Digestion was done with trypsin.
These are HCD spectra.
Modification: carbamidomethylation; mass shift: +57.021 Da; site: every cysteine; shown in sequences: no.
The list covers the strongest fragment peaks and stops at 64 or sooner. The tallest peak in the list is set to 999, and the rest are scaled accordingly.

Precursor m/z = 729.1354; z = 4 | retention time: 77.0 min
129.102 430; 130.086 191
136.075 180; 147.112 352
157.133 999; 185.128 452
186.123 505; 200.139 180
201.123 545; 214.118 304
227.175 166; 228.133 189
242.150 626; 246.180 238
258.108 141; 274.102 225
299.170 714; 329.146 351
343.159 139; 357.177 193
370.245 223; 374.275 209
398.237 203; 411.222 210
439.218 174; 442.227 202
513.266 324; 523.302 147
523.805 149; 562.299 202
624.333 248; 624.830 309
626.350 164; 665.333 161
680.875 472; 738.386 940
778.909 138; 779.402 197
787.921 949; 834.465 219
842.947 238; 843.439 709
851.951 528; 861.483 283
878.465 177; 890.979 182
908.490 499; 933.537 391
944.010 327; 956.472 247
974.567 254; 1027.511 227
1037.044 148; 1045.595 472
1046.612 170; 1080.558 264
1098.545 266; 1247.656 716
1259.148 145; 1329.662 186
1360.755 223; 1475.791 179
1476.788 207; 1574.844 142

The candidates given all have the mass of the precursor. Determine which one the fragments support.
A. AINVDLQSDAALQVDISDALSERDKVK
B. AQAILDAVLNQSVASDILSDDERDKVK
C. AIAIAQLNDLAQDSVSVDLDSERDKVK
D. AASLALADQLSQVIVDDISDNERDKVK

Choice A, AINVDLQSDAALQVDISDALSERDKVK.

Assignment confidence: 0.99
Assigned peaks: 147.112 y1, 246.180 y2, 374.275 y3, 861.483 y7, 974.567 y8, 1045.595 y9, 523.302 y9 2+, 1247.656 y11, 624.333 y11 2+, 1360.755 y12, 680.875 y12 2+, 738.386 y13 2+, 1574.844 y14, 787.921 y14 2+, 851.951 y15 2+, 908.490 y16 2+, 944.010 y17 2+, 1037.044 y19 2+, 1080.558 y20 2+, 185.128 b2, 299.170 b3, 398.237 b4, 513.266 b5, 626.350 b6, 956.472 b9, 1027.511 b10, 1098.545 b11, 129.102 y1-H2O, 130.086 y1-NH3, 778.909 y14-H2O 2+, 779.402 y14-NH3 2+, 842.947 y15-H2O 2+, 843.439 y15-NH3 2+, 157.133 a2, 370.245 a4, 186.123 internal NV-CO, 200.139 internal IN-CO, 201.123 internal IS, 214.118 internal NV, 228.133 internal IN, 242.150 internal LQ, 258.108 internal DAA, 274.102 internal SDA, 329.146 internal NVD, 343.159 internal QVD, 357.177 internal DLQ, 442.227 internal INVD, 523.805 y9 2+ isotope, 624.830 y11 2+ isotope